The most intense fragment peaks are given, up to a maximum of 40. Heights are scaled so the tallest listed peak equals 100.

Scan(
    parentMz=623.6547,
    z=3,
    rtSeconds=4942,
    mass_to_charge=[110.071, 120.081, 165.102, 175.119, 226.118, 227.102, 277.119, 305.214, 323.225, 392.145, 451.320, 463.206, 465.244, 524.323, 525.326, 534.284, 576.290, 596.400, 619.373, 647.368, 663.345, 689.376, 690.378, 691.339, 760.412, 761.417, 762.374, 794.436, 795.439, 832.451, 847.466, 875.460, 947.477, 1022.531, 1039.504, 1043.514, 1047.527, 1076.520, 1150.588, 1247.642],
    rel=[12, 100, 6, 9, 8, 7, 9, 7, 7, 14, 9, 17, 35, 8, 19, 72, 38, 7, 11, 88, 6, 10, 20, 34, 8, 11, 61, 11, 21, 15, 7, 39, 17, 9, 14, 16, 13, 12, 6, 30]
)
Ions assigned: 175.119 -> y1; 463.206 -> y3; 576.290 -> y4; 689.376 -> y5; 760.412 -> y6; 534.284 -> b2; 647.368 -> b3; 794.436 -> b4; 619.373 -> a3; 277.119 -> int FE; 392.145 -> int FED; 120.081 -> Imm-F; 305.214 -> intact tag
Sequences that fit: {"(tmtpro)-NDIFEDAAILC(cam)QR": "very strong, 99%"}
Modifications: a TMTpro tag on the N-terminus and carbamidomethylation on C11 | Elemental formula: C74[13C]7H130N20[15N]2O26S | Cleavages seen: 8 of 12 | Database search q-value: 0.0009 | Protein: Exocyst complex component 5 (Exoc5, P97878) | Residues: 244-256

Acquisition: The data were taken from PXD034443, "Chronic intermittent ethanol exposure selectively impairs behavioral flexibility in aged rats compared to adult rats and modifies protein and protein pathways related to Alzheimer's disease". Sample organism: Rattus norvegicus. Sample conditions: material: hippocampus; time: aged (70 weeks old at start); tmt mix: ethanol gavage and water gavage rats; fraction: 19. Enzyme used for proteolysis: trypsin. Which instrument? Q Exactive HF.